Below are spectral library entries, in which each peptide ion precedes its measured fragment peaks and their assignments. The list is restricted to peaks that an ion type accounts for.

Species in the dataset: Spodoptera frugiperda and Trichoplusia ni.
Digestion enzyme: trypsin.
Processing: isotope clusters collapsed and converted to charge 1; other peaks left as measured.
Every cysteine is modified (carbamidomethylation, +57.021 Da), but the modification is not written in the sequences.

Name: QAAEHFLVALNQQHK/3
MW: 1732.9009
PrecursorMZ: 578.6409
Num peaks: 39
120.081 21 imm F
172.108 9 a2
200.104 4 b2
260.119 20 b5-H2O(2+)
266.161 9 y2-H2O
284.173 19 y2
382.172 8 b4-H2O
394.217 8 y3-H2O
412.232 8 y3
469.265 4 y8(2+)
475.250 12 b9-H2O(2+)
519.233 28 b5-H2O
520.220 21 b5-NH3
523.264 4 y4-NH3
537.242 10 b5
540.292 7 y4
572.641 17 prec-H2O(3+)
637.309 18 y5-NH3
654.332 65 y5
666.300 66 b6-H2O
667.284 54 b6-NH3
667.871 7 y11(2+)
684.312 9 b6
750.398 7 y6-NH3
767.417 50 y6
779.383 48 b7-H2O
780.370 69 b7-NH3
797.395 10 b7
821.425 11 y7-NH3
838.454 100 y7
878.453 21 b8-H2O
879.436 46 b8-NH3
896.465 6 b8
920.500 7 y8-NH3
937.521 57 y8
950.477 48 b9-NH3
1050.611 21 y9
1197.681 15 y10
1534.824 29 y13
Estimated probability: 0.99

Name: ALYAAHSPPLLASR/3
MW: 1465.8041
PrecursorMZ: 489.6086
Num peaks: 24
136.076 22 imm Y
157.134 59 a2
158.093 2 y1-NH3
175.119 7 y1
185.128 19 b2
209.103 4 int(AH)
225.098 12 int(HS)
280.140 6 int(AAH)
333.189 13 y3
348.678 3 b7-H2O(2+)
377.235 13 y7(2+)
443.204 9 int(YAAH)
446.273 27 y4
515.795 4 y10-H2O(2+)
559.353 9 y5
560.316 4 y11(2+)
656.414 23 y6
753.462 100 y7
840.495 66 y8
959.546 11 y9-H2O
977.555 4 y9
1048.589 6 y10
1264.684 25 y12-H2O
1282.688 38 y12
Estimated probability: 0.99